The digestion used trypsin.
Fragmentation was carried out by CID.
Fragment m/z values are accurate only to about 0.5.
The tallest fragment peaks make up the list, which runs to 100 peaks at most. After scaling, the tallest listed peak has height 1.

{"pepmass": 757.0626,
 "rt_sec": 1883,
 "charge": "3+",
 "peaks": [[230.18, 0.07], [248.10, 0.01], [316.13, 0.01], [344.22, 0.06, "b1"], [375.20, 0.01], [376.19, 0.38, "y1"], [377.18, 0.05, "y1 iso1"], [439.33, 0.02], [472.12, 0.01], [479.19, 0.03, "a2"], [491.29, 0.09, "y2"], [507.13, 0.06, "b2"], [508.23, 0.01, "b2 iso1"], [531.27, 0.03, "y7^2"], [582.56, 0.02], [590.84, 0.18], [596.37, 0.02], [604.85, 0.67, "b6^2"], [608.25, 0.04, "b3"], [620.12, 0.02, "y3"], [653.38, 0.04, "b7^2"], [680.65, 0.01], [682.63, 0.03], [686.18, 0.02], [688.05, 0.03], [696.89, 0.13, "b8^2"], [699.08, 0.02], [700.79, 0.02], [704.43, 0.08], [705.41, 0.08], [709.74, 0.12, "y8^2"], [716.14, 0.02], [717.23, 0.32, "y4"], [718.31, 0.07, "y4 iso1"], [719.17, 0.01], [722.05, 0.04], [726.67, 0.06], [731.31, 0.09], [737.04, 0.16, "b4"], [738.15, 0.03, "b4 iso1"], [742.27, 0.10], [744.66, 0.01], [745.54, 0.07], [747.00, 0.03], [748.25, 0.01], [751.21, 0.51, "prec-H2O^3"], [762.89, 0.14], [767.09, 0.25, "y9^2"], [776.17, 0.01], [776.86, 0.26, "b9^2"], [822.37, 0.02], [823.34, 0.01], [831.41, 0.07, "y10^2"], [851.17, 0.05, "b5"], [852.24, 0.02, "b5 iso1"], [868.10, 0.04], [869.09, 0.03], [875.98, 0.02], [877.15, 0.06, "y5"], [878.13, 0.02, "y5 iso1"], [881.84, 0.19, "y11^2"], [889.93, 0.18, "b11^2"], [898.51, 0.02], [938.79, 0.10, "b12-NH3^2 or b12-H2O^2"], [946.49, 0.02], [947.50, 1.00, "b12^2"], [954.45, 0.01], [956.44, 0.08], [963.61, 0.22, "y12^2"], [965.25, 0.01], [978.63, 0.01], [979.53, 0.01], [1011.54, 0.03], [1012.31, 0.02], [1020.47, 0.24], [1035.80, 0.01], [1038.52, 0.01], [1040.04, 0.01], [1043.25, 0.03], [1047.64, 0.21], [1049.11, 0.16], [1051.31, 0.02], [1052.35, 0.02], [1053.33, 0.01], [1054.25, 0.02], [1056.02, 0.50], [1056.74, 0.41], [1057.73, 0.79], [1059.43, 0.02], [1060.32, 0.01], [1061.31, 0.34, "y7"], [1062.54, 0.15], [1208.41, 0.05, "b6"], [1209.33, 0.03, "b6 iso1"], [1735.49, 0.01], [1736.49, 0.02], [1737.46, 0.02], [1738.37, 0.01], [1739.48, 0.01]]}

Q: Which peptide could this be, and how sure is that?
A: (tmt)-NYTENK(tmt)PSC(cam)PEDK(tmt)
Est. probability: 99%

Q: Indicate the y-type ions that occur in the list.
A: y1, y2, y3, y4, y5, y7, y8, y9, y10, y11 and y12.

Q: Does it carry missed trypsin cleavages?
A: Missed sites: 0.

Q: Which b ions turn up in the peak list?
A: b1, b2, b3, b4, b5, b6, b7, b8, b9, b11 and b12.

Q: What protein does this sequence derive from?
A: FHF complex subunit HOOK interacting protein 2A (Fhip2a, Q8CDM8), residues 499 to 511.